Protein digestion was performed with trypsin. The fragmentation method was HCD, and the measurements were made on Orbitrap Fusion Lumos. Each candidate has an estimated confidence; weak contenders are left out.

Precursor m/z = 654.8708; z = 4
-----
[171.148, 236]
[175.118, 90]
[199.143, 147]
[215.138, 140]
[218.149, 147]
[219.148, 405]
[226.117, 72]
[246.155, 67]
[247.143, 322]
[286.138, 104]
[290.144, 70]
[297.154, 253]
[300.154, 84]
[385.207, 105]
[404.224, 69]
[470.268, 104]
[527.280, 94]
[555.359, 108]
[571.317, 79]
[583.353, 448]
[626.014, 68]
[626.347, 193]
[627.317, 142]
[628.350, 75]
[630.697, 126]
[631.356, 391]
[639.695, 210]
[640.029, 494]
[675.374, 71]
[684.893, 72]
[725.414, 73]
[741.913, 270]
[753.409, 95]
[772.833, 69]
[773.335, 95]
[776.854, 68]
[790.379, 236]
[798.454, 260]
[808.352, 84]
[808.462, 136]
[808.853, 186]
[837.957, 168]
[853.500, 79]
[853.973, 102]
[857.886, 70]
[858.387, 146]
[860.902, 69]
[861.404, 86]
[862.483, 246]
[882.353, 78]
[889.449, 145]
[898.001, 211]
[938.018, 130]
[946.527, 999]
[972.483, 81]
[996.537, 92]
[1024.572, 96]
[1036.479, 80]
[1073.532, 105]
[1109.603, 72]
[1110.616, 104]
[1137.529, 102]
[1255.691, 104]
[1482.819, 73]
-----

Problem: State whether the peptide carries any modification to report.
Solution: No reportable modification.

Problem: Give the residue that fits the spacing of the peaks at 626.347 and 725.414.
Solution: Observed difference: 99.067. Matching residue: valine (V). Residue mass: 99.068.

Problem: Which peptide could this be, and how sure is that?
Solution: {"VVADIAGVPAQINIAEVRKPELDAK": 0.99}

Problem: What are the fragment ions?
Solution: y2 at 218.149 | y11 at 1255.691 | y11(2+) at 628.350 | y12(2+) at 684.893 | y13 at 1482.819 | y13(2+) at 741.913 | y14(2+) at 798.454 | y15(2+) at 862.483 | y16(2+) at 898.001 | y17(2+) at 946.527 | y17(3+) at 631.356 | y19(2+) at 1024.572 | b2 at 199.143 | b4 at 385.207 | b7 at 626.347 | b8 at 725.414 | y8-NH3(2+) at 470.268 | y15-NH3(2+) at 853.973 | y17-NH3(2+) at 938.018 | a2 at 171.148 | internal VAD at 286.138 | internal PAQ at 297.154 | internal ADI at 300.154

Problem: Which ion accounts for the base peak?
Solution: Peak m/z 946.527 -> y17(2+): the last 17 residues (PAQINIAEVRKPELDAK), charge 2+.

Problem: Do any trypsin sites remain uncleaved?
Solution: Uncut after R18; total 1.

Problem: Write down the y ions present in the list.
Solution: y2, y11, y12, y13, y14, y15, y16, y17 and y19.